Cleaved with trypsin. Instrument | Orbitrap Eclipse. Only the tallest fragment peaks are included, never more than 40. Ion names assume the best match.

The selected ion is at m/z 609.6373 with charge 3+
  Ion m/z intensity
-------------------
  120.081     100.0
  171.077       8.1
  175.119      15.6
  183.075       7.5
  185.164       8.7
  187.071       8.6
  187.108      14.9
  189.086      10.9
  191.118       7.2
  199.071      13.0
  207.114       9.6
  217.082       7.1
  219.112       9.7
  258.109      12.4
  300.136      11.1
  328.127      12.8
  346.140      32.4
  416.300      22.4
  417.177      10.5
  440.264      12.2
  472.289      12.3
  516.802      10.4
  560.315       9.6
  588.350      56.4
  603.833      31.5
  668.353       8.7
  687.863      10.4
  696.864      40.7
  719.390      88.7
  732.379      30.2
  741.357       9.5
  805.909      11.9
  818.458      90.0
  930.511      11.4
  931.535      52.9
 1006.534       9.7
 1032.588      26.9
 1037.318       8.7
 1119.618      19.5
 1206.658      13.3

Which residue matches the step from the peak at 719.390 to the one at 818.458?
The separation is 99.068, consistent with valine (V) at residue mass 99.068.

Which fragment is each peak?
y1 +R: 175.119
y3 +IK: 416.300
y5 +GD: 588.350
y6 +M: 719.390
y7 +V: 818.458
y8 +L: 931.535
y9 +T: 1032.588
y9++: 516.802
y10 +S: 1119.618
y10++: 560.315
y11 +S: 1206.658
y11++: 603.833
y12++ +E: 668.353
y13++ +G: 696.864
y14++ +A: 732.379
y15++ +F: 805.909
b2 +ES: 217.082
y13-H2O++: 687.863
b2-H2O: 199.071
b3-H2O: 346.140
b4-H2O: 417.177
a2: 189.086
int(GE): 187.071
int(FA-CO): 191.118
int(FA): 219.112
int(AGE): 258.109
immonium F: 120.081

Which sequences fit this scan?
#1 ESFAGESSTLVMGDIKR	99%

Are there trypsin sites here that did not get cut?
The count is 1, after K16.

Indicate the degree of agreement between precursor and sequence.
The mass error is +1.1 ppm, as the calculated m/z is 609.6366.